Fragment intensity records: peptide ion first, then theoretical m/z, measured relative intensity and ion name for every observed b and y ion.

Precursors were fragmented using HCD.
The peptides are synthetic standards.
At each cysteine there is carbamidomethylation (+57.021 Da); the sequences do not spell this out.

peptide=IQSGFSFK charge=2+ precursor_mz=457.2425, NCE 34
x=147.113 y=25 (y1+)
x=242.150 y=18 (b2+)
x=294.181 y=38 (y2+)
x=381.213 y=46 (y3+)
x=528.282 y=11 (y4+)
x=585.303 y=20 (y5+)
x=672.335 y=100 (y6+)
x=800.394 y=23 (y7+)

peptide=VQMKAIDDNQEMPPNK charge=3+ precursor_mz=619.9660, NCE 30
x=147.113 y=8 (y1+)
x=228.134 y=32 (b2+)
x=244.138 y=2 (b4++)
x=358.208 y=13 (y3+)
x=451.226 y=2 (b8++)
x=455.261 y=100 (y4+)
x=508.247 y=7 (b9++)
x=558.307 y=6 (b5+)
x=572.277 y=8 (b10++)
x=586.302 y=31 (y5+)
x=636.798 y=6 (b11++)
x=671.391 y=7 (b6+)
x=715.344 y=25 (y6+)
x=786.418 y=3 (b7+)
x=815.882 y=10 (y14++)
x=843.403 y=6 (y7+)
x=901.445 y=8 (b8+)
x=1015.488 y=6 (b9+)
x=1072.473 y=2 (y9+)
x=1187.500 y=2 (y10+)

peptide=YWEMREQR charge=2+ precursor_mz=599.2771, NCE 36
x=175.119 y=69 (y1+)
x=303.178 y=100 (y2+)
x=350.150 y=42 (b2+)
x=360.185 y=72 (y5++)
x=424.706 y=10 (y6++)
x=432.220 y=22 (y3+)
x=479.193 y=17 (b3+)
x=517.745 y=20 (y7++)
x=766.334 y=22 (b5+)
x=848.404 y=11 (y6+)
x=895.377 y=37 (b6+)
x=1023.435 y=14 (b7+)

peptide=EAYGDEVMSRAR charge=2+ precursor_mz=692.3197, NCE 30
x=175.119 y=17 (y1+)
x=201.087 y=11 (b2+)
x=246.156 y=4 (y2+)
x=360.203 y=9 (y6++)
x=421.172 y=4 (b4+)
x=424.724 y=100 (y7++)
x=482.237 y=4 (y8++)
x=510.748 y=12 (y9++)
x=536.199 y=2 (b5+)
x=592.280 y=38 (y10++)
x=620.330 y=4 (y5+)
x=627.798 y=63 (y11++)
x=719.398 y=8 (y6+)
x=764.310 y=2 (b7+)
x=848.441 y=7 (y7+)
x=1020.489 y=11 (y9+)
x=1138.483 y=4 (b10+)
x=1183.552 y=2 (y10+)
x=1209.521 y=9 (b11+)

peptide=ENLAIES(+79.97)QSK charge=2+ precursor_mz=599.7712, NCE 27
x=147.113 y=15 (y1+)
x=244.093 y=68 (b2+)
x=357.177 y=43 (b3+)
x=428.214 y=31 (b4+)
x=529.202 y=34 (y4+)
x=541.298 y=7 (b5+)
x=658.244 y=59 (y5+)
x=771.328 y=100 (y6+)
x=842.366 y=90 (y7+)
x=955.450 y=32 (y8+)
x=1052.430 y=8 (b9+)

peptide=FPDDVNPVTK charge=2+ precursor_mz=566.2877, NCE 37
x=147.113 y=25 (y1+)
x=245.128 y=14 (b2+)
x=248.160 y=74 (y2+)
x=347.229 y=5 (y3+)
x=360.155 y=5 (b3+)
x=444.282 y=100 (y4+)
x=475.182 y=10 (b4+)
x=492.753 y=87 (y9++)
x=558.325 y=33 (y5+)
x=574.251 y=7 (b5+)
x=657.393 y=22 (y6+)
x=688.294 y=32 (b6+)
x=772.420 y=40 (y7+)
x=785.346 y=2 (b7+)
x=887.447 y=90 (y8+)
x=984.500 y=21 (y9+)

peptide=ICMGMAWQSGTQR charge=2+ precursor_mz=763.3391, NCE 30
x=175.119 y=14 (y1+)
x=274.122 y=75 (b2+)
x=303.178 y=4 (y2+)
x=404.225 y=3 (y3+)
x=405.162 y=5 (b3+)
x=461.247 y=16 (y4+)
x=462.184 y=11 (b4+)
x=548.279 y=44 (y5+)
x=626.782 y=4 (y11++)
x=664.262 y=4 (b6+)
x=676.337 y=44 (y6+)
x=706.797 y=7 (y12++)
x=862.417 y=79 (y7+)
x=933.454 y=81 (y8+)
x=1064.494 y=26 (y9+)
x=1121.516 y=81 (y10+)
x=1252.556 y=100 (y11+)
x=1412.587 y=9 (y12+)